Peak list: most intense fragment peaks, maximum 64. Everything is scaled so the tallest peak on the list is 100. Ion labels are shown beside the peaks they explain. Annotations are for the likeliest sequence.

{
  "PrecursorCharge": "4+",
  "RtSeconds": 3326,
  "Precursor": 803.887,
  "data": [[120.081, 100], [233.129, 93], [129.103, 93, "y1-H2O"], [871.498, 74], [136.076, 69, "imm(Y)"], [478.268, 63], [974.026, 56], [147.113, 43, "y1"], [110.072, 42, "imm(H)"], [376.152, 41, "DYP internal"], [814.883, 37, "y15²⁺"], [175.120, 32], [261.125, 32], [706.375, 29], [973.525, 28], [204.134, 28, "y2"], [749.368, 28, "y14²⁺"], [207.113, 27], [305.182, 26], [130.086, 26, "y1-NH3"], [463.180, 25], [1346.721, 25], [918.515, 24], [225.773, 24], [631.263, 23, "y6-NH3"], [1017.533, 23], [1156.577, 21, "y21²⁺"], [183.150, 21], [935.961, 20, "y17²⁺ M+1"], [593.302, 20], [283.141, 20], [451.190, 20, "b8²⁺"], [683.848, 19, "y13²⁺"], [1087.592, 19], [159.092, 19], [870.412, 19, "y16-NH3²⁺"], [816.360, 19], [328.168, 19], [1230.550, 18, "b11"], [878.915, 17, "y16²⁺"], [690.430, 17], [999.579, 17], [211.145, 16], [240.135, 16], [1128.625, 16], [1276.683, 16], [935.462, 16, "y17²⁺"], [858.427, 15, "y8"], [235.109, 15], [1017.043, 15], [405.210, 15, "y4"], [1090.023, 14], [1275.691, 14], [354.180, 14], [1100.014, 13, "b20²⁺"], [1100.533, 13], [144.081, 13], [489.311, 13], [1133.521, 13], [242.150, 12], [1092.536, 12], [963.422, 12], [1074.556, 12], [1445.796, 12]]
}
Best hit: ESAHTDYPITDLLQMMGHASRPLQDNSGK
Reliability: 90%
Modifications: none
Explained intensity: 36%
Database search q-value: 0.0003

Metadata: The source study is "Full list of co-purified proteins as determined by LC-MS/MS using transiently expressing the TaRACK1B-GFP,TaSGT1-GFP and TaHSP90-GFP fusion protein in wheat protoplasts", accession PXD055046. Species sampled: Triticum aestivum. Sample details: material: protoplasts; genotype: transient expression of TaSGT1-GFP; treatment: bait TaSGT1-GFP; time: 16 h after transfection; extract: immunoprecipitation eluate. The proteins underwent trypsin digestion. Note that fragmentation was by HCD.